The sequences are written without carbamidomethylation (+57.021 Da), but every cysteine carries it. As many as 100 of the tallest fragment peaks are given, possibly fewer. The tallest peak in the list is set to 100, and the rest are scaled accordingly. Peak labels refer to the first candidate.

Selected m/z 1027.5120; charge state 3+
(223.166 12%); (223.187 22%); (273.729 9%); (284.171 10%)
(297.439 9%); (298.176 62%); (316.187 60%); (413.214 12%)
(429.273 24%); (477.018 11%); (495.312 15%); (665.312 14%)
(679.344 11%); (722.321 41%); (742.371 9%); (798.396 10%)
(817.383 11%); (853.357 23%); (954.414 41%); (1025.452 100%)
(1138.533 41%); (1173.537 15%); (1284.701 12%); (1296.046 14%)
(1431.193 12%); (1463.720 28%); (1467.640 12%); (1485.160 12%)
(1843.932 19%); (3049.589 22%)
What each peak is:
ion	m/z
y9	1025.452
b3-18	298.176
b3	316.187
y8	954.414
y10	1138.533
y6	722.321
b4	429.273
y7	853.357
b17	1843.932
y5	665.312
y13	1467.640
b12	1284.701
y26-17^2+	1431.193
y3	413.214
y2	284.171
Top hit: TTLLLEGALRDTESIDDVIATMGHDEKH, probability 0.90
Formula: C130H214N36O48S | Source protein: Putative signal transduction protein with CBS domains (NVIE_006340, A0A060HDR3) | Location: 145-172 | Species: Nitrososphaera viennensis | Observed mass: 3079.514 Da

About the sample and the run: Organism of origin: Nitrososphaera viennensis EN76. Sample conditions: strain: EN76; material: cells; treatment: copper limitation (TETA chelator); time: 13 days; extract: TRIzol protein extract. Proteins were digested with trypsin. Which instrument? Q Exactive Plus. Note that fragments of known charge are reported as if singly charged.